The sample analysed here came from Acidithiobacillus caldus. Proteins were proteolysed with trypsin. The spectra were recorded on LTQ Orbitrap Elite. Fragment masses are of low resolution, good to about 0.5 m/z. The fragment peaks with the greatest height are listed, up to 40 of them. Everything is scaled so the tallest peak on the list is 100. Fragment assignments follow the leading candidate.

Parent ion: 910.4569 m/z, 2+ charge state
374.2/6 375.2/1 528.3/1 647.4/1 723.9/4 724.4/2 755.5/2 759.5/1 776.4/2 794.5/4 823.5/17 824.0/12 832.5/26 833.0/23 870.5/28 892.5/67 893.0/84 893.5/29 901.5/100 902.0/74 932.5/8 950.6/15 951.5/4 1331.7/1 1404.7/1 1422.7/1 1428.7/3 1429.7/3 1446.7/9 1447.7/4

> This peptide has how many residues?
Residue count: 15.

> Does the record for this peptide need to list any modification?
No reportable modification.

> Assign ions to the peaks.
901.5,prec-H2O^2
870.5,b(7)
823.5,b(14)^2
950.6,y(8)
1446.7,b(12)
932.5,y(8)-H2O
374.2,y(3)
723.9,b(12)^2
951.5,y(8)+i
1447.7,b(12)+i
1428.7,b(12)-H2O
755.5,b(6)
528.3,b(4)
375.2,y(3)+i
1331.7,b(11)

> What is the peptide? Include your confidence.
ELREQVDYARADAQR - 99%

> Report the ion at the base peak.
For m/z 901.5, the assignment is prec-H2O^2: the whole peptide after loss of water.

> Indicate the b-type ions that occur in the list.
b4, b6, b7, b11, b12 and b14.